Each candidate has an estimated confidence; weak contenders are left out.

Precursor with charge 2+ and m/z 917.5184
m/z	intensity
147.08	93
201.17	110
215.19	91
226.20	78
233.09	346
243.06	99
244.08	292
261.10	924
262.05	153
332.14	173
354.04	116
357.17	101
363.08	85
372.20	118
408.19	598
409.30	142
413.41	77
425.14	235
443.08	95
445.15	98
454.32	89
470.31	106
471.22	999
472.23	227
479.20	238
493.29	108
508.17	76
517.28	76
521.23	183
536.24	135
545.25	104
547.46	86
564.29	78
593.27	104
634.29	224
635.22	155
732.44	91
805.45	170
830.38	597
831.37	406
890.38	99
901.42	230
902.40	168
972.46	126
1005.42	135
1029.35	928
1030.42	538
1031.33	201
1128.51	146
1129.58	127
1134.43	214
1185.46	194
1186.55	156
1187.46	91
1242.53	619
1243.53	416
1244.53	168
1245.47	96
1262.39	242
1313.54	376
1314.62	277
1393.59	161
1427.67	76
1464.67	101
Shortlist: {"FIFIAGGVGAAPVYPQVK": "99%"}
Mods: none; Molecular formula: C90H136N20O21; Explained intensity: 71%; Bond coverage: 13 of 17; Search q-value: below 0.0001; From protein: Ferredoxin--NADP+ reductase, subunit alpha (HMPREF0389_00043, D6GR39); Location: 109-126; Taxon: Filifactor alocis; Precursor neutral mass: 1833.022 Da
Peak labels:
147.08	93	y1
201.17	110	unknown
215.19	91	unknown
226.20	78	unknown
233.09	346	a2
243.06	99	b2-H2O
244.08	292	b2-NH3
261.10	924	b2
262.05	153	unknown
332.14	173	unknown
354.04	116	unknown
357.17	101	y3-NH3
363.08	85	unknown
372.20	118	unknown
408.19	598	b3
409.30	142	b3 M+1
413.41	77	unknown
425.14	235	unknown
443.08	95	unknown
445.15	98	unknown
454.32	89	unknown
470.31	106	unknown
471.22	999	y4
472.23	227	y4 M+1
479.20	238	unknown
493.29	108	a4
508.17	76	unknown
517.28	76	unknown
521.23	183	b4
536.24	135	unknown
545.25	104	unknown
547.46	86	unknown
564.29	78	a5
593.27	104	y12²⁺
634.29	224	y5
635.22	155	unknown
732.44	91	unknown
805.45	170	b8
830.38	597	y7
831.37	406	y7 M+1
890.38	99	unknown
901.42	230	y8
902.40	168	y8 M+1
972.46	126	y9
1005.42	135	unknown
1029.35	928	y10
1030.42	538	y10 M+1
1031.33	201	unknown
1128.51	146	y11
1129.58	127	y11 M+1
1134.43	214	unknown
1185.46	194	y12
1186.55	156	y12 M+1
1187.46	91	unknown
1242.53	619	y13
1243.53	416	y13 M+1
1244.53	168	unknown
1245.47	96	unknown
1262.39	242	unknown
1313.54	376	y14
1314.62	277	y14 M+1
1393.59	161	unknown
1427.67	76	unknown
1464.67	101	unknown

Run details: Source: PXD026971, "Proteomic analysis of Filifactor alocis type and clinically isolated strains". The sample analysed here came from Filifactor alocis. Experimental condition: material: cells; medium: fastidious anaerobe agar; time: 3 days; extract: tryptic digest (PreOmics iST). Enzymatic digestion was performed using trypsin. Acquisition: HCD on Orbitrap Fusion. The fragment scans are low resolution (about ±0.5 m/z).